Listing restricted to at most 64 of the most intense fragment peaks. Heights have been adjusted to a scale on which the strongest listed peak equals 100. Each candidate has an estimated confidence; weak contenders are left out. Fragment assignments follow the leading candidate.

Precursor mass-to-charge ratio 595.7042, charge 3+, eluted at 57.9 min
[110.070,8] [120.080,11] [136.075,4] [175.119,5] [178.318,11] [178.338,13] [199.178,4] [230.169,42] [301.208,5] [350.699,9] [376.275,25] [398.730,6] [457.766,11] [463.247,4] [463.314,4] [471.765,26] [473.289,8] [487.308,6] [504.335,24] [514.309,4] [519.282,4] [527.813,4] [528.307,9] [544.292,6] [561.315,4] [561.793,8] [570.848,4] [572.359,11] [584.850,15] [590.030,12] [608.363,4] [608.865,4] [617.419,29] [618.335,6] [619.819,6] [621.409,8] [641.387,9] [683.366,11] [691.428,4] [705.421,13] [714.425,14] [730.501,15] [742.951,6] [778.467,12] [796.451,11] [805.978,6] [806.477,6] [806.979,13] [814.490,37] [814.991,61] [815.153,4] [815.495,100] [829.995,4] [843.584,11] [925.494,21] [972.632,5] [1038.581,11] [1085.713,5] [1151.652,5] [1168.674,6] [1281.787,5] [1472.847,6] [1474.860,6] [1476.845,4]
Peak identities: {"y1": 376.28, "y2": 504.34, "y3": 617.42, "y4": 730.50, "y5": 843.58, "y6": 972.63, "y7": 1085.71, "y8++": 621.41, "y10++": 742.95, "b1": 301.21, "b3": 544.29, "b4++": 350.70, "b6++": 471.77, "b7++": 528.31, "b8": 1168.67, "b8++": 584.85, "b9": 1281.79, "b9++": 641.39, "b10++": 705.42, "y2-NH3": 487.31, "b4-NH3": 683.37, "b5-NH3": 796.45, "b5-NH3++": 398.73, "b6-NH3": 925.49, "b6-NH3++": 463.25, "b7-NH3": 1038.58, "b8-NH3": 1151.65, "p-NH3+++": 590.03, "intact tag": 230.17}
Interpretation: (tmt)-ANERLELLLQK(tmt)
Estimated probability: 0.99
Modifications: a TMT 6/10/11-plex tag on the N-terminus and a TMT 6/10/11-plex tag on K11
Molecular formula: C74[13C]8H143N19[15N]2O22
Precursor error: -1.0 ppm
Intensity explained: 47%
Bonds covered: 9 of 10
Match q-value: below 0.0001
Residues the ladder does not order: N2-E3

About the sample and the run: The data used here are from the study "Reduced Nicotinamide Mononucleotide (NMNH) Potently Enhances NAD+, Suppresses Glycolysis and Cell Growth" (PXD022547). The sample was sourced from Homo sapiens. Recorded for this sample: material: cultured cells. Digestion protease: trypsin. Precursors were fragmented using HCD; instrument: Orbitrap Fusion Lumos.